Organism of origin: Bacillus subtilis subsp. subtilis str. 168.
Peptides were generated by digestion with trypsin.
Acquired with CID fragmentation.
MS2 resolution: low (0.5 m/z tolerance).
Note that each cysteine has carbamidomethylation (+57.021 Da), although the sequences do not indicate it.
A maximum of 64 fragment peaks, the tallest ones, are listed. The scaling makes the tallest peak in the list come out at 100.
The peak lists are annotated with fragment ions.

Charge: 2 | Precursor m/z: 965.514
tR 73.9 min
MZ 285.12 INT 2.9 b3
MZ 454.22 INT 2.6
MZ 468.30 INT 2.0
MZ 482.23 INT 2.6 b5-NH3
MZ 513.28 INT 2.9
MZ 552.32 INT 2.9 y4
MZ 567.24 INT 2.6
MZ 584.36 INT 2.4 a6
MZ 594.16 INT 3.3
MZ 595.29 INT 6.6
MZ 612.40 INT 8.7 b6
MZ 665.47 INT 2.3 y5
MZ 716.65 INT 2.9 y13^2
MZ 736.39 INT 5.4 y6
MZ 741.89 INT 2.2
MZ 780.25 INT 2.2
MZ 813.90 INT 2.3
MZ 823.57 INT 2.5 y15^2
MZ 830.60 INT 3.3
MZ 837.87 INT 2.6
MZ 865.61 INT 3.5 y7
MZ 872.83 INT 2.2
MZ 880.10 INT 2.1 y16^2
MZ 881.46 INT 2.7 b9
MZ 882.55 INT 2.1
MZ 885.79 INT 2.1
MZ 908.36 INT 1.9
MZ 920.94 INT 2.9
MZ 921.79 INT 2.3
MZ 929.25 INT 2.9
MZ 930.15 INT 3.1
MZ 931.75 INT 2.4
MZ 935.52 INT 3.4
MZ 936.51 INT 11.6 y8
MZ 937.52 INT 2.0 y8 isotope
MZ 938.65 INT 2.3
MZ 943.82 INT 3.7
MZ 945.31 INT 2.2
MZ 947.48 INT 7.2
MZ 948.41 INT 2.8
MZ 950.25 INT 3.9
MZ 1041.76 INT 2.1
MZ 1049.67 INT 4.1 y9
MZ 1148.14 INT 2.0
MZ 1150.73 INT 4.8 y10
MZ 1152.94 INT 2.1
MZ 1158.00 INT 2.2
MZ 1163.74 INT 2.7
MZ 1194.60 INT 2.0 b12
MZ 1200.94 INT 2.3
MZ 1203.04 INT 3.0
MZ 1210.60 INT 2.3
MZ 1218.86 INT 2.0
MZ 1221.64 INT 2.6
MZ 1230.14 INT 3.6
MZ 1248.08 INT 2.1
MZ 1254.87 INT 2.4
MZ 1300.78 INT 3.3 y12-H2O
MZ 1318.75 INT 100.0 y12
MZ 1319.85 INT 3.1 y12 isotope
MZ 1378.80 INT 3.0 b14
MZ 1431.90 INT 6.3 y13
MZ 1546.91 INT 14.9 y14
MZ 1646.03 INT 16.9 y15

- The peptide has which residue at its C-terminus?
  K (lysine).

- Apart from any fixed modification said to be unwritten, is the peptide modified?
  No, there is none to report.

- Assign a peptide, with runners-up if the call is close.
  1. NGIVDLPATLAEALEEFK | 99%

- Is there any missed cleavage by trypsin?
  None were missed.

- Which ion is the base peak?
  The peak at m/z 1318.75 is the ion y12, which here means the last 12 residues (PATLAEALEEFK), charge 1+.

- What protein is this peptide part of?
  Glutamine synthetase (glnA, P12425), residues 383 to 400.